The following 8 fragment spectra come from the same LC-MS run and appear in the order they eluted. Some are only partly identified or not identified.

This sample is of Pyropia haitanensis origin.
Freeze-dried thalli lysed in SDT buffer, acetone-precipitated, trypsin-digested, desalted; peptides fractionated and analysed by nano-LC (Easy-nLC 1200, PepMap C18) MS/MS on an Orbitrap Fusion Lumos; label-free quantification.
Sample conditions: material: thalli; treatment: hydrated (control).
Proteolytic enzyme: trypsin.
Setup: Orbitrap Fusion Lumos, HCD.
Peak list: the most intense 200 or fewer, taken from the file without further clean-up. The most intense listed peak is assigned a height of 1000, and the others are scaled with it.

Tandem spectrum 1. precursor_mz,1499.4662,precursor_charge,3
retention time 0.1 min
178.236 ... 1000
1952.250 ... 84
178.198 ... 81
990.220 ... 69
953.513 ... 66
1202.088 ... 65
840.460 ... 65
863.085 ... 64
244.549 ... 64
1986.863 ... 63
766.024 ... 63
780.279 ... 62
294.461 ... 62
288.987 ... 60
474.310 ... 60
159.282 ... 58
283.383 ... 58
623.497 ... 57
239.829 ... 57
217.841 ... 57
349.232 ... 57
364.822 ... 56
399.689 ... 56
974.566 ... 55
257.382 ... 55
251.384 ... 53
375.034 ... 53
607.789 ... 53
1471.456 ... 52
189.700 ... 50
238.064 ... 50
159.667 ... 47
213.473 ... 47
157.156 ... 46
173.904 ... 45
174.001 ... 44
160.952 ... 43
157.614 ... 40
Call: unassigned

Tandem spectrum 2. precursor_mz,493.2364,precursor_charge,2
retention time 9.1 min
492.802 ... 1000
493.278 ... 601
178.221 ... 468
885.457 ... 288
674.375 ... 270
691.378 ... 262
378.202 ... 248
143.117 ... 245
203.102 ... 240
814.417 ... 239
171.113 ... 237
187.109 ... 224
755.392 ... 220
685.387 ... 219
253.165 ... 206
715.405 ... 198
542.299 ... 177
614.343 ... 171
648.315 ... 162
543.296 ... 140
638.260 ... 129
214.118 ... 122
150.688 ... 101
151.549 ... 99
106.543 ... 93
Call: no reliable match

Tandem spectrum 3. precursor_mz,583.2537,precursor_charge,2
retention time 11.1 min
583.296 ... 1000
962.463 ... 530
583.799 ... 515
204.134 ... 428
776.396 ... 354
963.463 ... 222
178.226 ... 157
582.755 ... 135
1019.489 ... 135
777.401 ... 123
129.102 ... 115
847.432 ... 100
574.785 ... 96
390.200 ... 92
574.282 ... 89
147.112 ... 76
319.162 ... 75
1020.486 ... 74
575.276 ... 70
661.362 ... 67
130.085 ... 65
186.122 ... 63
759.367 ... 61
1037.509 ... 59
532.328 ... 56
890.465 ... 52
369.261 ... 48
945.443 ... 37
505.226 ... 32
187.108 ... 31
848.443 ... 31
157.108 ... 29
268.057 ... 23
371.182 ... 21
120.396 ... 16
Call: MANGM[Oxidation]APSADGK
P(correct): 50%
Runners-up: M[Oxidation]ANGMAPSADGK (35%)
The peaks do not settle the modification site.
Protein match: Uncharacterized protein (I4F81_007756, A0ACC3C4X6)
Residues: 107-118
Peak labels (best match):
y(1)-18 129.102
y(1)-17 130.085
y(1) 147.112
y(2)-18 186.122
y(2)-17 187.108
y(2) 204.134
y(3) 319.162
y(4) 390.200
y(6) 574.282

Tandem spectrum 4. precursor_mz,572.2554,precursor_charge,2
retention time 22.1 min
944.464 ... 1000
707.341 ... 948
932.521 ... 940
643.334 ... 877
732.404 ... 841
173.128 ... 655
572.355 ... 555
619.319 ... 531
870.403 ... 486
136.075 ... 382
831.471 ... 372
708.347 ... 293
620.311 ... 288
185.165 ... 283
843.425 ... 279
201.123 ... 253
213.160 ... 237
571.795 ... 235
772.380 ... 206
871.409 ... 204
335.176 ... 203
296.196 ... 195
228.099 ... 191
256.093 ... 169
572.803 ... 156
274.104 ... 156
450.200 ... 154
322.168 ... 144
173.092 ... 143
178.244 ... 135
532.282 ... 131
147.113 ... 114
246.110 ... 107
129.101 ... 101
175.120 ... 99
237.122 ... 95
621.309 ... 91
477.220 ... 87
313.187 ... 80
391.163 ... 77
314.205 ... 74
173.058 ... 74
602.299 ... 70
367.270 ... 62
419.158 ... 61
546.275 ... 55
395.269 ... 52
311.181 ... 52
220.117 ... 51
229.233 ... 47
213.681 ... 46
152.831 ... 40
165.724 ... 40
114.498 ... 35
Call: DGTYSGLDGMK
P(correct): 99%
Runners-up: -
Cleavages seen: 7 of 10
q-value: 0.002
Protein match: Uncharacterized protein (I4F81_003281, A0ACC3BS65)
Residues: 38-48
Peak labels:
y(1)-18 129.101
imm(Y) 136.075
y(1) 147.113
b(2) 173.058
a(3) 246.110
b(3)-18 256.093
b(3) 274.104
y(3) 335.176
b(4)-18 419.158
y(4) 450.200
y(9)-18^2 477.220
y(6)-18 602.299
y(6) 620.311
y(6)+i 621.309
y(7) 707.341
y(7)+i 708.347
y(8) 870.403
y(8)+i 871.409
Probably co-isolated: VLTVISQTQR, charge 2, m/z 572.84; its peaks: y(1) 175.120, b(2) 213.160, y(4) 532.282, y(5) 619.319, y(6) 732.404, y(7) 831.471, y(8) 932.521

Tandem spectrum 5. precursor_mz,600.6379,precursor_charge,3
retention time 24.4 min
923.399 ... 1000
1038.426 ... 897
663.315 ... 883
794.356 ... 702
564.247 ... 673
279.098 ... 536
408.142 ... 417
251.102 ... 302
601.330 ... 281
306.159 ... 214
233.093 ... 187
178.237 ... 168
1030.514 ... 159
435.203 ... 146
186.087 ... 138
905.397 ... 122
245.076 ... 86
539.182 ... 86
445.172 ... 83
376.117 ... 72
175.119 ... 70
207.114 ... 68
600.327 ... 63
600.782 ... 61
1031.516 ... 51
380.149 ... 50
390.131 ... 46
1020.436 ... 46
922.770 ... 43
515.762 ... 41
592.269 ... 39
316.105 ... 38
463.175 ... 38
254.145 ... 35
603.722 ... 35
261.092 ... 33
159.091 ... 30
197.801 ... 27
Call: unassigned
Seems to contain ions of: YDEMVEEMR, charge 2, m/z 601.25; its peaks: y(1) 175.119, b(2) 279.098, y(2) 306.159, b(3) 408.142, y(3) 435.203, b(4) 539.182, y(4) 564.247, y(5) 663.315, y(6) 794.356, y(7) 923.399, y(8) 1038.426

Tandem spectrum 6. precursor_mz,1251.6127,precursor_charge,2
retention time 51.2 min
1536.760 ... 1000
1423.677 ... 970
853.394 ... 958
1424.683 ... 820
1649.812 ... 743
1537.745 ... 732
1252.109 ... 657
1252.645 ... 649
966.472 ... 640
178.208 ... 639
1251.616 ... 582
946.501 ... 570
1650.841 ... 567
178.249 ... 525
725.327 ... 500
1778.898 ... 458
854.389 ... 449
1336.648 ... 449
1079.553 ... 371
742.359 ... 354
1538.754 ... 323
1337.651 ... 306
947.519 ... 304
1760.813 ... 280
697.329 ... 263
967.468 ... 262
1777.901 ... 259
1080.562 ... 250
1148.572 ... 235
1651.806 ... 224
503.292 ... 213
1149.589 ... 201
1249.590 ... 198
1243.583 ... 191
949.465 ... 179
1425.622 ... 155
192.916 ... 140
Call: [Gln->pyro-Glu]-QIFSEHQILSSTSDSNLESQLR
P(correct): 90%
Runners-up: -
Cleavages seen: 9 of 21
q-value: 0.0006
Peak labels:
y(4) 503.292
a(6) 697.329
b(6) 725.327
b(7) 853.394
y(8) 946.501
y(17)-17^2 949.465
b(8) 966.472
b(8)+i 967.468
b(9) 1079.553
b(9)+i 1080.562
y(10) 1148.572
y(11) 1249.590
parent^2 1251.616
parent^2+i 1252.109
y(12) 1336.648
y(12)+i 1337.651
y(13) 1423.677
y(13)+i 1424.683
y(14) 1536.760
y(15) 1649.812
y(16) 1777.901
y(16)+i 1778.898

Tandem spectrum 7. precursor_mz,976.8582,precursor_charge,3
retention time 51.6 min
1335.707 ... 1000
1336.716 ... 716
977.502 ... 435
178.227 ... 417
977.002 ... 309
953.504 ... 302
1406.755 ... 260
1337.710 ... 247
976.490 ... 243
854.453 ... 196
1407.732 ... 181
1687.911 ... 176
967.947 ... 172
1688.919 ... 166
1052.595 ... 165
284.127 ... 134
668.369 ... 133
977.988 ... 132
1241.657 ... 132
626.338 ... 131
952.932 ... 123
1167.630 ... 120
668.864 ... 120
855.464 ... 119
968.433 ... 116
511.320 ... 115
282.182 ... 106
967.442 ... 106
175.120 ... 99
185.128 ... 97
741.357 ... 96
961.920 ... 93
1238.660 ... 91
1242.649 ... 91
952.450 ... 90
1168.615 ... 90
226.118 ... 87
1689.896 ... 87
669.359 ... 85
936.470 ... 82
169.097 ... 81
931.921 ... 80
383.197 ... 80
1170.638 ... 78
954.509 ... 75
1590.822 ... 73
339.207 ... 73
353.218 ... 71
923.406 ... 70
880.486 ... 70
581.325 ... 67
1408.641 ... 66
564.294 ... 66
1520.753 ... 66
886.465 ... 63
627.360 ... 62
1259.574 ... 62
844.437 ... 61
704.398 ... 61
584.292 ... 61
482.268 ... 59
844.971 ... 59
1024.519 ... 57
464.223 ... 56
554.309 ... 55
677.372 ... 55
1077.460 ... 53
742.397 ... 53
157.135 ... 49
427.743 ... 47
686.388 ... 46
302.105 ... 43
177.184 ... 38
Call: LAGNPQLTFVEAPALAPADVVIDDAHKR
P(correct): 90%
Runners-up: -
Cleavages seen: 14 of 27
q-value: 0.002
Protein match: Uncharacterized protein (I4F81_002868, A0ACC3BQN6)
Residues: 243-270
Peak labels:
a(2) 157.135
int. AP 169.097
y(1) 175.120
b(2) 185.128
int. PQ 226.118
int. PAL 282.182
int. PAD 284.127
int. PQL 339.207
int. APAL 353.218
int. PADV 383.197
y(4) 511.320
y(5) 626.338
y(12)^2 668.369
b(7)-17 677.372
int. PQLTFV 686.388
y(6) 741.357
y(7) 854.453
y(8) 953.504
y(8)+i 954.509
y(9) 1052.595
y(10) 1167.630
b(11) 1170.638
y(11) 1238.660
b(12) 1241.657
y(12) 1335.707
y(12)+i 1336.716
y(12)+2i 1337.710
y(13) 1406.755
y(16) 1687.911
y(16)+i 1688.919

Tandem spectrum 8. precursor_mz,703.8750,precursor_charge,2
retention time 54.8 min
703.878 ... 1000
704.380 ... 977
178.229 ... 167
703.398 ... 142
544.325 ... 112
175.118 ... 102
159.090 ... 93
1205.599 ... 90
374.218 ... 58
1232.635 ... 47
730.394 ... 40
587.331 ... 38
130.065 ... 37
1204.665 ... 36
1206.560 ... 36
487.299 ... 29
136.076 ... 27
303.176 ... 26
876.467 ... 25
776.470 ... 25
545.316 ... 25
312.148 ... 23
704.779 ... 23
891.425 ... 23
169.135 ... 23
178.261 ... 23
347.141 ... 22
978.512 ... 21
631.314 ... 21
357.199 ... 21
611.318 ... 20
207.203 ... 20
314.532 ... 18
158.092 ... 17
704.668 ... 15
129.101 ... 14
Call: unknown